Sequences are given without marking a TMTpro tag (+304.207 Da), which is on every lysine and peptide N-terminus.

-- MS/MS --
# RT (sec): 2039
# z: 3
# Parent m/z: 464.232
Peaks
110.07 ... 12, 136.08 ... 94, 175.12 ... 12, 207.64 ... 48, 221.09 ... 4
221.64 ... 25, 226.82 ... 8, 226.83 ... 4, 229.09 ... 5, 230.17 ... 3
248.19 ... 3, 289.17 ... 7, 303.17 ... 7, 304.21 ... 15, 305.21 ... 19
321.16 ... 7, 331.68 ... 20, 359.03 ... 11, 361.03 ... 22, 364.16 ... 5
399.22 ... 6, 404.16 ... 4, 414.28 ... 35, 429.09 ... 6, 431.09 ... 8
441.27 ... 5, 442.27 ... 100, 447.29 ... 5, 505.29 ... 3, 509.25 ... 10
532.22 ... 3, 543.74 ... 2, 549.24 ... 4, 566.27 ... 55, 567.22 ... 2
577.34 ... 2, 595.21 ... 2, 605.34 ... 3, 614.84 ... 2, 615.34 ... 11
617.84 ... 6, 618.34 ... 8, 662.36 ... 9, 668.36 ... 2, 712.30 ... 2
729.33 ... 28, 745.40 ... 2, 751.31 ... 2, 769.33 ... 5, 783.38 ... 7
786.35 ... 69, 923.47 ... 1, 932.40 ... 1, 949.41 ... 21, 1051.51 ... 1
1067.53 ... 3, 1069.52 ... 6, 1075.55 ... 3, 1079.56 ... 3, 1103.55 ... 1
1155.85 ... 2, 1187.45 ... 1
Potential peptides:
1) HYGYGGNYR 99%
Elemental formula: C57[13C]7H88N16[15N]2O17; Monoisotopic mass: 1389.6750 Da; Intensity explained: 70%; Backbone bonds with an ion: 6 of 8; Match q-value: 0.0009; Protein's organism: Bdellovibrio bacteriovorus; Order taken from the database: G6-Y8
Annotation: 110.07 (Imm-H), 136.08 (Imm-Y), 175.12 (y1), 221.09 (internal-YG), 221.64 (b1++), 229.09 (internal-GGN), 303.17 (b2++), 305.21 (intact tag), 321.16 (y2-NH3), 331.68 (b3++), 414.28 (a1), 442.27 (b1), 509.25 (y4), 549.24 (y5-NH3), 566.27 (y5), 577.34 (a2), 605.34 (b2), 662.36 (b3), 712.30 (y6-NH3), 729.33 (y6), 769.33 (y7-NH3), 786.35 (y7), 949.41 (y8)

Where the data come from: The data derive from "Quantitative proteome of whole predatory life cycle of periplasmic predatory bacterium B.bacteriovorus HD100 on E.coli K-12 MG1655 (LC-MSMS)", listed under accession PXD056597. In terms of species, the sample is from Bdellovibrio bacteriovorus HD100. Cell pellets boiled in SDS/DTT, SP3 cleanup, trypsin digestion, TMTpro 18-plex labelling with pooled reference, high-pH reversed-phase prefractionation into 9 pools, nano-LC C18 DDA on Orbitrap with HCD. Sample details: strain: HD100 and K-12 MG1655; material: cell pellet; genotype: wild type; medium: Ca/HEPES buffer. Digest: trypsin. Run on Orbitrap Fusion Lumos.